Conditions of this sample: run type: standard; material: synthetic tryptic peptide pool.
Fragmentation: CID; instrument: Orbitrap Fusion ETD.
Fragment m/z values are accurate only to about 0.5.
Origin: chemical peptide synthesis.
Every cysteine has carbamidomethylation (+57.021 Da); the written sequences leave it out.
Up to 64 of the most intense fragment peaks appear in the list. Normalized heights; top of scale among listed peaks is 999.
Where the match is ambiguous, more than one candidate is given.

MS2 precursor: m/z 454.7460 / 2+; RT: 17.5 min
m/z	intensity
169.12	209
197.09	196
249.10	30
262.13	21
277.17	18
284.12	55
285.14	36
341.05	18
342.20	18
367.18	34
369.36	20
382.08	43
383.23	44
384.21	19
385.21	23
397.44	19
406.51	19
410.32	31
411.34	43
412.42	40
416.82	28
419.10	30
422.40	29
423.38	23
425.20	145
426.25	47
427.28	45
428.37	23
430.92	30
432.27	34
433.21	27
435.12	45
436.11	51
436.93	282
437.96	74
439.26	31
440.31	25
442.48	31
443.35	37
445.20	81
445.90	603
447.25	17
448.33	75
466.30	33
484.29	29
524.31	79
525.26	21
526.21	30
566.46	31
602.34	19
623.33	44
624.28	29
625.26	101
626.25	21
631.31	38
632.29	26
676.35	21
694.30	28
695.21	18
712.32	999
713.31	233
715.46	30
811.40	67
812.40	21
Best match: PVSTVYSR [very high]
Mods: none | Bonds covered: 6 of 7 | Neutral mass: 907.477 Da
Matched peaks: 169.12 (a2+), 197.09 (b2+), 262.13 (y2+), 284.12 (b3+), 367.18 (b4-H2O+), 385.21 (b4+), 425.20 (y3+), 426.25 (y3+ iso1), 445.90 (precursor-H2O++), 466.30 (b5-H2O+), 484.29 (b5+), 524.31 (y4+), 525.26 (y4+ iso1), 625.26 (y5+), 626.25 (y5+ iso1), 694.30 (y6-H2O+), 712.32 (y6+), 713.31 (y6+ iso1), 811.40 (y7+), 812.40 (y7+ iso1)